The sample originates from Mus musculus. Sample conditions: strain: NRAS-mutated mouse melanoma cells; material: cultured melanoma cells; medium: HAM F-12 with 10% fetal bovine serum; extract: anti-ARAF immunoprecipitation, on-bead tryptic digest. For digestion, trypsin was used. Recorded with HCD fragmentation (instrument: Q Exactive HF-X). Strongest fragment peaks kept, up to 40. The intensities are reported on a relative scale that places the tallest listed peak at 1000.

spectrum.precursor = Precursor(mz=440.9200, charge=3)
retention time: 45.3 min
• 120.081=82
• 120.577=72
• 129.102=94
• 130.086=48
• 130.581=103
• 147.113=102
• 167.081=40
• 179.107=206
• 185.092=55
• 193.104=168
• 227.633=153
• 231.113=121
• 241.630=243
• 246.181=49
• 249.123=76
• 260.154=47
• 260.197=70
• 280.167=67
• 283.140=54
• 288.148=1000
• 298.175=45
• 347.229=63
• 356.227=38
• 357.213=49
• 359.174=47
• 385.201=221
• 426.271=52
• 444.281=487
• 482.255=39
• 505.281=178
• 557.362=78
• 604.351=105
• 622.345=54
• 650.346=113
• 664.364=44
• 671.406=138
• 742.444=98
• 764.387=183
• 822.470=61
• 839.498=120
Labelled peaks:
  129.10 y1-H2O
  130.09 y1-NH3
  147.11 y1
  167.08 int. PS-H2O
  185.09 int. PS
  193.10 b3++
  241.63 b4++
  260.15 a2
  260.20 y2
  280.17 int. LPS-H2O
  283.14 int. PAN
  288.15 b2
  298.18 int. LPS
  347.23 y3
  385.20 b3
  426.27 y4-H2O
  444.28 y4
  482.26 b4
  557.36 y5
  622.35 a6
  650.35 b6
  671.41 y6
  742.44 y7
  764.39 b7
  822.47 y8-NH3
  839.50 y8
Candidate peptides: {"RMPPPANLPSLK": "near certain"}
Mods: none | Calculated mass: 1319.7384 Da | Mass error: -0.2 ppm | Matched intensity: 74% | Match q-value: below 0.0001 | Precursor neutral mass: 1319.738 Da